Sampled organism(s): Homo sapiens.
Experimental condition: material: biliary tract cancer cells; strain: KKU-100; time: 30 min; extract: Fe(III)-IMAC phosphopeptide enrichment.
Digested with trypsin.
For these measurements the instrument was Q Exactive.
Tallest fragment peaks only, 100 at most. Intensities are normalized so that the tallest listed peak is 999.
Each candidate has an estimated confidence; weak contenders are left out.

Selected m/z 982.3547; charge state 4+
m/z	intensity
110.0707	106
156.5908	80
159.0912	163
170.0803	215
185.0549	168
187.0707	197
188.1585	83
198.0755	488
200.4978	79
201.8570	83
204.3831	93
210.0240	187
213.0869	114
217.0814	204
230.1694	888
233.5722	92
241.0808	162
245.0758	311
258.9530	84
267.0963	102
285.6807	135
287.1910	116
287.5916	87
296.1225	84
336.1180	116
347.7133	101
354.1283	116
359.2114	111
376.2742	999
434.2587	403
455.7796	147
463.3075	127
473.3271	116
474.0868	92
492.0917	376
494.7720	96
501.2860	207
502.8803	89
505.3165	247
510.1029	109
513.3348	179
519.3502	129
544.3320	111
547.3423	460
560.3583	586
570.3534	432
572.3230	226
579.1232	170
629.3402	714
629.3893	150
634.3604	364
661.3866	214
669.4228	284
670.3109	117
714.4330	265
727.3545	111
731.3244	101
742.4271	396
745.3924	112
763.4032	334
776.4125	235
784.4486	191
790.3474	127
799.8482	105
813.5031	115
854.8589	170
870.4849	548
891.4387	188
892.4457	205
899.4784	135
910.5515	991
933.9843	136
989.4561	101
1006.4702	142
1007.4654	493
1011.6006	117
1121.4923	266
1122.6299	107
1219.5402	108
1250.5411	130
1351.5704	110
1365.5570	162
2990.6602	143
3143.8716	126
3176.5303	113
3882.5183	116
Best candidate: (+229.16)-GFINDDDDEDEGEEDEGS(+79.97)DS(+79.97)GDS(+79.97)EDDVGHK(+229.16), 80%
Neutral mass: 3925.390 Da
Peak labels: y1 (376.2742) | cleaved tag (230.1694) | b3 (547.3423) | y3 (570.3534) | b2 (434.2587) | y4 (669.4228) | b8 (1121.4923) | b5 (776.4125) | b4 (661.3866) | b6 13C (892.4457) | y5 (784.4486) | b6 (891.4387) | y2 (513.3348) | b10 (1365.5570) | b7 (1006.4702) | y3²⁺ (285.6807) | y6 (899.4784) | b9 (1250.5411) | a3 (519.3502) | b1 (287.1910) | immonium H (110.0707)